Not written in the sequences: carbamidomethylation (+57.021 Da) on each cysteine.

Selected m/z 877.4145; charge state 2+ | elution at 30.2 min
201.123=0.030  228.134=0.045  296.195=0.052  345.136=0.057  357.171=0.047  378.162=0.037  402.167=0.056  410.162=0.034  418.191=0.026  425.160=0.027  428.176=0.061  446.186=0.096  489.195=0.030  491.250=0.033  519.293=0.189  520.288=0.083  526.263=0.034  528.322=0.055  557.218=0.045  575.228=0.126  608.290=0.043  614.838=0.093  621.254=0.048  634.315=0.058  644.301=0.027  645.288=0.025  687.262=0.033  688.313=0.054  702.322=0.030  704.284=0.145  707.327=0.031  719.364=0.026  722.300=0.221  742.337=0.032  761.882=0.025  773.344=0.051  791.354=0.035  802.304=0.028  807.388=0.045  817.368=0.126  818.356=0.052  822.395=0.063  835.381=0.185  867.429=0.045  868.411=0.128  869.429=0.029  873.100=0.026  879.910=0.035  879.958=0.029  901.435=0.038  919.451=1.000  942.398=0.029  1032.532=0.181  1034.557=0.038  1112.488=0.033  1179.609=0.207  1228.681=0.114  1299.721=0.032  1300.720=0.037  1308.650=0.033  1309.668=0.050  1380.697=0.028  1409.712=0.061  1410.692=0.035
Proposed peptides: {"TDQTEFIPSTDPFQK": "firm, 99%"}
Modifications: none | Molecular formula: C78H116N18O28 | Monoisotopic mass: 1752.8206 Da | Mass error: -3.5 ppm | Share of listed intensity explained: 66% | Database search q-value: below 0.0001 | Protein match: Coiled-coil domain-containing protein 134 (Ccdc134, Q8C7V8) | Location: 184-198 | Measured neutral mass: 1752.814 Da | Order not fixed by the main ion series: T1-Q3, S9-T10, P12-K15
Annotated peaks: 519.29 y4+, 634.32 y5+, 822.40 y7+, 919.45 y8+, 1032.53 y9+, 1179.61 y10+, 1308.65 y11+, 1409.71 y12+, 345.14 b3+, 446.19 b4+, 575.23 b5+, 722.30 b6+, 835.38 b7+, 901.44 y8-H2O+, 428.18 b4-H2O+, 557.22 b5-H2O+, 704.28 b6-H2O+, 817.37 b7-H2O+, 818.36 b7-NH3+, 418.19 a4+, 807.39 a7+, 868.41 parent-H2O++, 491.25 internal-TEFI, 645.29 internal-PSTDPF

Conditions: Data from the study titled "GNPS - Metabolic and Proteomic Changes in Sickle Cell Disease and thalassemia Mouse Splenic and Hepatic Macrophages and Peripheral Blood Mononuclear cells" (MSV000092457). Organism of origin: Mus musculus. The study asks how macrophage metabolism and proteome are reprogrammed in two mouse models of beta-globin disorders: Berkeley sickle cell mice (Berk-ss) and beta-thalassemia mice (Hbbth3/+). Both are compared with background C57BL6/J mice. Spleen macrophages, liver macrophages and peripheral blood mononuclear cells were profiled by metabolomics and proteomics. Digested with trypsin. MS/MS acquired on timsTOF Pro 2.